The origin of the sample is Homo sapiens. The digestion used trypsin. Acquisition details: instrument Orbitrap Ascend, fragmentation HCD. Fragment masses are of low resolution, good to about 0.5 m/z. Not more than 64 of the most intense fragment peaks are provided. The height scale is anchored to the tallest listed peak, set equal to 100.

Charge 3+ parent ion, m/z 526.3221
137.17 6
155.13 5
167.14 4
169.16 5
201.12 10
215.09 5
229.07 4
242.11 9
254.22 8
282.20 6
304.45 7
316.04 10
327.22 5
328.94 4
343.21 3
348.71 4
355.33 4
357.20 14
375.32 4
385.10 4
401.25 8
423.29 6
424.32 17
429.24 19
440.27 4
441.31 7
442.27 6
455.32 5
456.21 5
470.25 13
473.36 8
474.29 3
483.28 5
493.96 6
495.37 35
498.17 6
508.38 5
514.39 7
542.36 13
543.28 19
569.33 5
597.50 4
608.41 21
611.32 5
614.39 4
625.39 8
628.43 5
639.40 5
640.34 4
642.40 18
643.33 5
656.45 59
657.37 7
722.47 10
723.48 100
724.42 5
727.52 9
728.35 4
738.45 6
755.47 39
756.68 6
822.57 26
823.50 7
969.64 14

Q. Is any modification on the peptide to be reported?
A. Yes, it has a heavy SILAC label on K15.

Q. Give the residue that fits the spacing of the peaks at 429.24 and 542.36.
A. For a gap of 113.12, the match is leucine or isoleucine (L/I), with residue mass 113.08.

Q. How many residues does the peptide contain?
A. It has 15 residues.

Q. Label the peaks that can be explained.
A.
723.48 y7+
656.45 b6+
755.47 b7+
495.37 y5+
822.57 y8+
608.41 y6+
429.24 b4+
424.32 y4+
969.64 b9+
542.36 b5+
727.52 a7+
401.25 a4+
254.22 y2+
823.50 y8+ isotope
657.37 b6+ isotope
514.39 a5+
137.17 y1-H2O+
738.45 b7-NH3+
282.20 b3+
155.13 y1+
724.42 y7+ isotope
628.43 a6+

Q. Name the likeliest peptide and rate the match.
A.
1. IPAFLNVVDIAGLVK[Label:13C(6)15N(2)] - confident